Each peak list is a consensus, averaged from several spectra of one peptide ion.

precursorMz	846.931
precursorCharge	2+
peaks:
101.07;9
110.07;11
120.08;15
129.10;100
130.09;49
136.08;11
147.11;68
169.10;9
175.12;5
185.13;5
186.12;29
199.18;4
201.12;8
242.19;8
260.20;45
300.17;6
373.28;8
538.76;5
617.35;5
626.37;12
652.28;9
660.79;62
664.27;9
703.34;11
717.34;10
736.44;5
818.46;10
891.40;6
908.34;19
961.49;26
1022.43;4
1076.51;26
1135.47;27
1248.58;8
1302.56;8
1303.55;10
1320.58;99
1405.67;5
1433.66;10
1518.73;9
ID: GKNLGRGYDDEDILK (99%)
Formula: C72H117N21O26; Theoretical neutral mass: 1691.8479 Da; Cleavages seen: 8 of 14; From protein: Outer membrane porin C (ompC, P06996); Position in protein: 303-317; Protein's organism: Escherichia coli; Order taken from the database: G1-K2, L4-R6, G7-D9, E11-D12
Assigned peaks: 129.10: y1-H2O, 130.09: y1-NH3, 136.08: imm Y, 147.11: y1, 169.10: b2-NH3, 186.12: b2, 242.19: y2-H2O, 260.20: y2, 300.17: b3, 373.28: y3, 538.76: b10 2+, 617.35: y5, 626.37: b6, 652.28: b12-NH3 2+, 660.79: b12 2+, 717.34: b13 2+, 961.49: b9, 1076.51: b10, 1303.55: b12-NH3, 1320.58: b12, 1405.67: a13, 1433.66: b13

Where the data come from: This one is from Escherichia coli. The data were collected using HCD fragmentation.